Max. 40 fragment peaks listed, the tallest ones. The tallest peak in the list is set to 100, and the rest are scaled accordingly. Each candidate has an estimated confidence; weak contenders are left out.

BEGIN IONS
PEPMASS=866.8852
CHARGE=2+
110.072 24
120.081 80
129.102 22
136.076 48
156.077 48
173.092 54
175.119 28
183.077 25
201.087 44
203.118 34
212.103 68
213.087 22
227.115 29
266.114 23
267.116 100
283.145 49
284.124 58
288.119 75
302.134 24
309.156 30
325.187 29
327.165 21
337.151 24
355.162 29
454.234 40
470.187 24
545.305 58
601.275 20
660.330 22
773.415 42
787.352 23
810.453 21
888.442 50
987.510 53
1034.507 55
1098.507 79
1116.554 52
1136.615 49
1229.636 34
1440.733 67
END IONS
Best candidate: EATADFPDVWM[Oxidation]NIAH (confidence 98%)
PTMs: oxidation on M11 | Theoretical neutral mass: 1731.7563 Da | Bonds covered: 8 of 14 | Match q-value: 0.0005 | Measured neutral mass: 1731.756 Da | Termini: one end was not made by the enzyme | Order taken from the database: E1-A2, A4-F6, P7-V9, N12-I13
Matched peaks: 120.081: Imm-F, 1098.507: y9, 288.119: int TAD, 284.124: b3-H2O, 1034.507: y9-CH4SO, 173.092: a2, 156.077: y1, 201.087: b2, 454.234: y4, 227.115: y2, 355.162: b4-H2O, 183.077: b2-H2O, 302.134: b3, 470.187: b5-H2O, 110.072: Imm-H, 787.352: y6, 601.275: y5

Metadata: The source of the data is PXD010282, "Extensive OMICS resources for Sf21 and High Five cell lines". The study's record names Spodoptera frugiperda and Trichoplusia ni. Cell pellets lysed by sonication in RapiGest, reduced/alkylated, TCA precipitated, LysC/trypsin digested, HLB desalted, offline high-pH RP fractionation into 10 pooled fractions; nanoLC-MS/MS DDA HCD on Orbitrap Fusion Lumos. Protease: trypsin. Multiply charged fragments may be listed at their singly charged m/z, since the data were charge-deconvoluted.